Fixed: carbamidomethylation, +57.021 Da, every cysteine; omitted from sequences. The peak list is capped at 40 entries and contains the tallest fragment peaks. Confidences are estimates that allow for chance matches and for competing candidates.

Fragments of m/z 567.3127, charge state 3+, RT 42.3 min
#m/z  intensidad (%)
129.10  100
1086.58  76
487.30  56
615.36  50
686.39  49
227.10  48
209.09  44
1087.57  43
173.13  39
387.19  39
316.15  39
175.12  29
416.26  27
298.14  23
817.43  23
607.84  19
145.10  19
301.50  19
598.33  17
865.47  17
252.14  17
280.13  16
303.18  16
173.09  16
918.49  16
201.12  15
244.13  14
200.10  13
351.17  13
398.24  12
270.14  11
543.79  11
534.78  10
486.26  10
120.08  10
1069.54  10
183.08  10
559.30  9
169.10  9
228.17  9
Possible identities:
  [Acetyl]-TTAAVKPATMAQALQR [99%]
Modified residues: acetylation on the N-terminus | Precursor error: +4.5 ppm | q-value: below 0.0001 | Protein's organism: Streptomyces peucetius
Fragment annotation: 145.10 [internal-TA-CO] | 169.10 [internal-PA] | 173.09 [internal-TA] | 175.12 [y1] | 200.10 [internal-AQ] | 227.10 [b2-H2O] | 228.17 [internal-VK] | 244.13 [internal-TAA] | 252.14 [internal-PAT-H2O] | 270.14 [internal-PAT] | 298.14 [b3-H2O] | 303.18 [y2] | 316.15 [b3] | 387.19 [b4] | 398.24 [internal-KPAT] | 416.26 [y3] | 486.26 [b5] | 487.30 [y4] | 543.79 [y10++] | 598.33 [y5-NH3] | 607.84 [y11++] | 615.36 [y5] | 686.39 [y6] | 817.43 [y7] | 865.47 [b9-H2O] | 918.49 [y8] | 1069.54 [y10-NH3] | 1086.58 [y10]

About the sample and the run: The biological source of the sample is Streptomyces peucetius subsp. caesius. The digest was prepared with trypsin. Peptides were fragmented with HCD and the spectra were recorded on Q Exactive HF.